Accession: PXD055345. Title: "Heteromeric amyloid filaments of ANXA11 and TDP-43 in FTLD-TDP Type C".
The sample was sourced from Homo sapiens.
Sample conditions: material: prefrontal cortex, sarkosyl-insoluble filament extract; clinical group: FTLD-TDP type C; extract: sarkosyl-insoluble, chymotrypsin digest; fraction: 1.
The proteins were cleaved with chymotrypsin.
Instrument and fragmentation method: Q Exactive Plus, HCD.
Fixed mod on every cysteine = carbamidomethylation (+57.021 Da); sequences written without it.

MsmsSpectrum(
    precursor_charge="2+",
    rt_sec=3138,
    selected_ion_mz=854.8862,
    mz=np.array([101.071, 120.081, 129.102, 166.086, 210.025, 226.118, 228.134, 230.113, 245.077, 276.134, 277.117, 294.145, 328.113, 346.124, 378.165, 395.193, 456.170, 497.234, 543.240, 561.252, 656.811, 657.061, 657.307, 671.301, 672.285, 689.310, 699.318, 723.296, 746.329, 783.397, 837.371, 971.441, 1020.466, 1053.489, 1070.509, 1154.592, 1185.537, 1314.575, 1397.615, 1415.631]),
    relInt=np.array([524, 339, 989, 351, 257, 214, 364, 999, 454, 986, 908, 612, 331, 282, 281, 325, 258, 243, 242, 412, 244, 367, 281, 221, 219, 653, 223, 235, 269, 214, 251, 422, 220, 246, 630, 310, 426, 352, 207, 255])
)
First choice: DSKTEQGPQVDETQF (99%)
Modified residues: none
Calculated monoisotopic mass: 1707.7588 Da
Precursor mass error: -0.5 ppm
Bonds covered: 9 of 14
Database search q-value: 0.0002
Labelled peaks: 101.071 imm(Q), 120.081 imm(F), 166.086 y1, 226.118 internal PQ, 228.134 internal QV, 230.113 internal TQ, 245.077 internal DE, 276.134 y2-H2O, 277.117 y2-NH3, 294.145 y2, 328.113 internal DET-H2O, 346.124 internal DET, 378.165 y3-NH3, 395.193 y3, 543.240 b5-H2O, 561.252 b5, 671.301 b6-H2O, 672.285 b6-NH3, 689.310 b6, 699.318 b13-H2O^2, 746.329 b7, 971.441 b9, 1020.466 y9, 1053.489 b10-NH3, 1070.509 b10, 1185.537 b11, 1314.575 b12, 1397.615 b13-H2O, 1415.631 b13